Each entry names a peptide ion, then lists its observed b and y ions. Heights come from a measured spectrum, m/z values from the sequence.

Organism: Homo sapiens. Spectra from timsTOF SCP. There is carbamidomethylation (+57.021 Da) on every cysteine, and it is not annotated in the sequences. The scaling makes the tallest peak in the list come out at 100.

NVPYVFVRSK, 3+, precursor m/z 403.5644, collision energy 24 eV
195.627, 6 <y3^2>
449.761, 64 <y7^2>
489.314, 68 <y4>
498.287, 100 <y8^2>
636.383, 53 <y5>
735.451, 47 <y6>
898.515, 53 <y7>

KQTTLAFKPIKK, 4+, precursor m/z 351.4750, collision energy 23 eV
275.208, 30 <y2>
307.223, 13 <y5^2>
358.208, 38 <b3>
388.292, 34 <y3>
416.276, 100 <y7^2>
459.256, 27 <b4>
485.345, 63 <y4>
613.440, 27 <y5>
760.508, 31 <y6>
831.545, 34 <y7>

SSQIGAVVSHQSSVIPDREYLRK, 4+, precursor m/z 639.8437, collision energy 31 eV
303.130, 74 <b3>
416.214, 57 <b4>
432.756, 92 <y6^2>
473.235, 43 <b5>
538.796, 84 <y8^2>
544.273, 88 <b6>
595.338, 99 <y9^2>
688.388, 77 <y11^2>
708.404, 6 <y5>
731.904, 63 <y12^2>
742.409, 13 <b8>
789.418, 70 <b16^2>
795.934, 100 <y13^2>
864.463, 57 <y14^2>
864.505, 46 <y6>
907.979, 37 <y15^2>
957.513, 56 <y16^2>
966.500, 54 <b10>
1071.077, 46 <y19^2>

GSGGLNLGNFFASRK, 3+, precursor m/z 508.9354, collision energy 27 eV
303.214, 53 <y2>
378.214, 77 <y6^2>
390.246, 54 <y3>
435.235, 72 <y7^2>
461.283, 100 <y4>
463.746, 65 <y8^2>
486.231, 48 <b6>
520.288, 71 <y9^2>
577.309, 75 <y10^2>
599.315, 22 <b7>
608.352, 54 <y5>
633.851, 66 <y11^2>
662.362, 55 <y12^2>
690.873, 98 <y13^2>
734.389, 46 <y14^2>
755.420, 40 <y6>
770.379, 5 <b9>
869.463, 53 <y7>
926.484, 44 <y8>
1039.568, 41 <y9>

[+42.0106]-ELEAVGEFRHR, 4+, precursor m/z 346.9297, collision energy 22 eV
308.177, 68 <y4^2>
312.178, 77 <y2>
414.187, 53 <b3>
468.279, 96 <y3>
485.224, 52 <b4>
486.262, 100 <y8^2>
550.783, 74 <y9^2>
607.325, 49 <y10^2>

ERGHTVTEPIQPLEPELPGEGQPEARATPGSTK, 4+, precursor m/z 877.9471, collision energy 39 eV
444.749, 47 <y9^2>
455.723, 64 <b8^2>
480.231, 48 <b4>
489.267, 41 <y5>
504.249, 71 <b9^2>
560.791, 63 <b10^2>
581.279, 20 <b5>
624.820, 100 <b11^2>
650.336, 42 <y13^2>
680.347, 28 <b6>
729.889, 46 <b13^2>
781.395, 41 <b7>
791.895, 48 <y16^2>
794.410, 58 <b14^2>
907.458, 58 <b16^2>
910.438, 37 <b8>
961.484, 47 <y19^2>
1026.006, 32 <y20^2>
1120.575, 25 <b10>
1131.074, 49 <y22^2>
1195.103, 14 <y23^2>
1251.645, 28 <y24^2>

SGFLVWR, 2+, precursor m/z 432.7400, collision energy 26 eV
292.129, 17 <b3>
361.198, 22 <y2>
405.213, 13 <b4>
460.267, 100 <y3>
504.282, 23 <b5>
573.351, 75 <y4>
690.361, 7 <b6>
720.419, 11 <y5>
777.441, 15 <y6>

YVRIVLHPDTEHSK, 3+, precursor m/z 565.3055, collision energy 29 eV
371.204, 45 <y3>
407.190, 100 <y7^2>
441.271, 56 <b7^2>
597.835, 50 <b10^2>
601.294, 26 <y5>
631.393, 55 <b5>
662.356, 38 <b11^2>
716.321, 40 <y6>
730.886, 40 <b12^2>
744.477, 71 <b6>
774.402, 50 <b13^2>
813.374, 47 <y7>
881.536, 39 <b7>

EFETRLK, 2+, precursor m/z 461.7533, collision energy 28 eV
277.118, 20 <b2>
416.298, 21 <y3>
517.346, 72 <y4>
646.388, 100 <y5>
663.310, 13 <b5>
776.394, 29 <b6>
793.457, 32 <y6>

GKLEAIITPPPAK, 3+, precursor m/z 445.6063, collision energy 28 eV
315.203, 100 <y3>
412.255, 78 <y4>
428.250, 56 <b4>
499.287, 42 <b5>
509.308, 83 <y5>
610.356, 69 <y6>
612.372, 53 <b6>
725.456, 43 <b7>

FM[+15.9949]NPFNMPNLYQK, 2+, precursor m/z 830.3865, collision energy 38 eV
275.171, 100 <y2>
295.111, 61 <b2>
409.154, 81 <b3>
438.235, 46 <y3>
506.207, 42 <b4>
551.319, 32 <y4>
653.275, 65 <b5>
762.414, 63 <y6>
767.318, 77 <b6>
893.455, 82 <y7>
898.359, 59 <b7>
1007.498, 49 <y8>
1251.619, 66 <y10>